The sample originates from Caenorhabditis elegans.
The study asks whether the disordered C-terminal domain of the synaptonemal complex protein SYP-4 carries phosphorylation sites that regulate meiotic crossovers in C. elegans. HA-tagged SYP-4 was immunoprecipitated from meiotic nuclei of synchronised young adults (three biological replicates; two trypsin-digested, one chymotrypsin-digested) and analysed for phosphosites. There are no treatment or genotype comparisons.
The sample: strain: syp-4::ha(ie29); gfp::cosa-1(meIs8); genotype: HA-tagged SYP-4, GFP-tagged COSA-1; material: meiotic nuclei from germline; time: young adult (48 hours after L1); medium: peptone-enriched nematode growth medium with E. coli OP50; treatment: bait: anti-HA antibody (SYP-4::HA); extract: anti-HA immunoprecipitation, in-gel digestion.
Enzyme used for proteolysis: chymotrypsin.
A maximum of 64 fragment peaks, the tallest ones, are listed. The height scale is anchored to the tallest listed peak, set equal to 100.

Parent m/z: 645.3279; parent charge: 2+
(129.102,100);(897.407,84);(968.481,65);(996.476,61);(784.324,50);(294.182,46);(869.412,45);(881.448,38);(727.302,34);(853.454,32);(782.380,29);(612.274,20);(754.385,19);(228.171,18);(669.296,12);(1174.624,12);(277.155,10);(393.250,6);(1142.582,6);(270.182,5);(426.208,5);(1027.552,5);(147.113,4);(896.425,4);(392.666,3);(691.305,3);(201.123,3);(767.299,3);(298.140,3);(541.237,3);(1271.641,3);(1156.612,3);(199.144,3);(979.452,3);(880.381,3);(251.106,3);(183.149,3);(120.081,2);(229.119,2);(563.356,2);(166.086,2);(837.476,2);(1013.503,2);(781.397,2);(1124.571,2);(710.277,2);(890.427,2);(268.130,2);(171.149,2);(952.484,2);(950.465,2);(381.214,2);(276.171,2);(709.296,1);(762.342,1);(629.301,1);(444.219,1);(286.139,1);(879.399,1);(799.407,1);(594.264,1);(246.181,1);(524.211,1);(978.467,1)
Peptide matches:
1. DGPRDADGIVKF | 99%
Elemental formula: C56H88N16O19; Share of listed intensity explained: 63%; Protein match: Protein disulfide-isomerase (pdi-3, G5ED07); Taxon: Caenorhabditis elegans; Precursor neutral mass: 1288.641 Da
Marked peaks: 897.407 is b9; 968.481 is a10; 996.476 is b10; 784.324 is b8; 294.182 is y2; 869.412 is a9; 727.302 is b7; 612.274 is b6; 228.171 is VK internal; 1174.624 is y11; 277.155 is y2-NH3; 393.250 is y3; 270.182 is GIV internal; 426.208 is b4; 392.666 is b8++; 767.299 is b8-NH3; 541.237 is b5; 1156.612 is y11-H2O; 979.452 is b10-NH3; 880.381 is b9-NH3; 120.081 is imm F; 563.356 is y5; 166.086 is y1; 1124.571 is b11; 710.277 is b7-NH3; 276.171 is y2-H2O; 709.296 is b7-H2O; 286.139 is DGI internal; 879.399 is b9-H2O; 594.264 is b6-H2O; 524.211 is b5-NH3; 978.467 is b10-H2O